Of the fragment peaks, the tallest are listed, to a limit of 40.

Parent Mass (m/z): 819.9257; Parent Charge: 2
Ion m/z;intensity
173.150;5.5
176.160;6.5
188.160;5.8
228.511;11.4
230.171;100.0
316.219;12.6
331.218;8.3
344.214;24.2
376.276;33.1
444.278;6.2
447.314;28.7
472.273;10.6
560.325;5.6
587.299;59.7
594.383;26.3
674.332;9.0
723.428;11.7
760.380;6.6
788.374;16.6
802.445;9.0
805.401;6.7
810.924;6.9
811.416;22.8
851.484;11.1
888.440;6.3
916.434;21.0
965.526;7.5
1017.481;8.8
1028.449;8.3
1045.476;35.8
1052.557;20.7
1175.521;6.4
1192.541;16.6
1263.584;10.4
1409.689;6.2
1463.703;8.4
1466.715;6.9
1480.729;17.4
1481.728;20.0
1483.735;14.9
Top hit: [TMT6plex]-NQDSNQEFAK[TMT6plex]
Match probability: 99%
Molecular formula: C64[13C]8H113N17[15N]2O24
Theoretical neutral mass: 1637.8415 Da
Error: -2.8 ppm
Bond coverage: 9 of 9
From protein: Dolichyl-diphosphooligosaccharide--protein glycosyltransferase subunit WBP1 (WBP1, P33767)
Taxon: Saccharomyces cerevisiae
Precursor neutral mass: 1637.837 Da
Fragment annotation: 230.17 cleaved tag, 316.22 a1, 344.21 b1, 376.28 y1, 444.28 a2, 447.31 y2, 472.27 b2, 587.30 b3, 594.38 y3, 674.33 b4, 723.43 y4, 760.38 a5, 788.37 b5, 810.92 precursor-18^2+, 811.42 precursor-17^2+, 851.48 y5, 888.44 a6, 916.43 b6, 965.53 y6, 1017.48 a7, 1028.45 b7-17, 1045.48 b7, 1052.56 y7, 1175.52 b8-17, 1192.54 b8, 1263.58 b9

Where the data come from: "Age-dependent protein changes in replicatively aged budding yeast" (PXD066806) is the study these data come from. organism=Saccharomyces cerevisiae. Experimental condition: strain: BY4743 (diploid); material: isolated nuclei. enzyme=trypsin. The instrument in this experiment was Q Exactive.